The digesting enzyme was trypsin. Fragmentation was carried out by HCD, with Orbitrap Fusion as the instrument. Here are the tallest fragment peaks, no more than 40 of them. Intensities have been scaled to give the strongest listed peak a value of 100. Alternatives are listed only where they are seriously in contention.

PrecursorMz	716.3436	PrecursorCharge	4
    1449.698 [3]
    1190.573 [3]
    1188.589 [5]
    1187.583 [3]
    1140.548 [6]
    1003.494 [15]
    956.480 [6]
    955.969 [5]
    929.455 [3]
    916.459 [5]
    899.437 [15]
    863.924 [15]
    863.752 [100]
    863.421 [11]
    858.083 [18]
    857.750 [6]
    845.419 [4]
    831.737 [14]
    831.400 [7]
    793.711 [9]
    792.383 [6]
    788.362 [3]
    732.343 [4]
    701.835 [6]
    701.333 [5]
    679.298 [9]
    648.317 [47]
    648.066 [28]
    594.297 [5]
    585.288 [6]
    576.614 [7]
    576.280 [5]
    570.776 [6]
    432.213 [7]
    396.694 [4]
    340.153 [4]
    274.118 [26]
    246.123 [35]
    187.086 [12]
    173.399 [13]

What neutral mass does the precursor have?
From (m/z − 1.00728) × 4 we get 2861.345 Da.

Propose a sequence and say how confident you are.
SWPLC[Carbamidomethyl]NGHIAPLDNFHSAIEQYHR (prob. 0.99)

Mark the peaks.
{"863.752": "y22 3+", "648.317": "y22 4+ M+1", "246.123": "a2", "648.066": "y22 4+", "274.118": "b2", "863.924": "y14 2+", "899.437": "y15 2+", "1003.494": "y8", "831.737": "y21 3+ M+1", "679.298": "int(PLC[Carbamidomethyl]NGH)", "793.711": "y20 3+", "831.400": "y21 3+", "576.614": "y14 3+ M+1", "701.835": "y11 2+ M+1", "585.288": "y4-H2O", "570.776": "y9 2+", "1140.548": "y9", "916.459": "y7", "576.280": "y14 3+", "701.333": "y11 2+", "955.969": "y16 2+", "732.343": "y5", "845.419": "y6", "788.362": "b14 2+"}